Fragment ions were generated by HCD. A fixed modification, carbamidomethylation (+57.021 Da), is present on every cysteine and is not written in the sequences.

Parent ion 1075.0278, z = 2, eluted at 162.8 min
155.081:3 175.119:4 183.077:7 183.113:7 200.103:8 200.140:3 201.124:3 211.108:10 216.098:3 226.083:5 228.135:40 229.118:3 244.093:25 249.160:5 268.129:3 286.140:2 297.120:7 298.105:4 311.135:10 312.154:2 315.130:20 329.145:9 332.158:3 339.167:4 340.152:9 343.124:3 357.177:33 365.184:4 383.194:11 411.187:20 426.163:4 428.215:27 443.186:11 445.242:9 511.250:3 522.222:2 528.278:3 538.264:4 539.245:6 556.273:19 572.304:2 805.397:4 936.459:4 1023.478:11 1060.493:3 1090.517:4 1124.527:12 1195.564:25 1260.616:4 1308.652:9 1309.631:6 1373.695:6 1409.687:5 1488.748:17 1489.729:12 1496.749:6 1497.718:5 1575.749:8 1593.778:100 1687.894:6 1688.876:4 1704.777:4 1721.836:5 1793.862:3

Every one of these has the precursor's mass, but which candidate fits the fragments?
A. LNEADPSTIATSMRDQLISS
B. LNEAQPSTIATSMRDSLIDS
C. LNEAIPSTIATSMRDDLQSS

(B)

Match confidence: 0.98
Identified fragments: 183.113: int. SL-H2O; 200.103: int. AQ; 200.140: a2; 201.124: int. SL; 211.108: b2-NH3; 216.098: int. NE-CO; 226.083: int. NE-H2O; 228.135: b2; 229.118: int. ID; 244.093: int. NE; 268.129: int. PST-H2O; 286.140: int. PST; 297.120: int. NEA-H2O; 311.135: int. EAQ-H2O; 315.130: int. NEA; 329.145: int. EAQ; 339.167: b3-H2O; 340.152: b3-NH3; 357.177: b3; 411.187: b4-NH3; 428.215: b4; 443.186: int. NEAQ; 528.278: a5; 538.264: b5-H2O; 539.245: b5-NH3; 556.273: b5; 1023.478: y9; 1124.527: y10; 1195.564: y11; 1308.652: y12; 1409.687: y13; 1593.778: y15; 1721.836: y16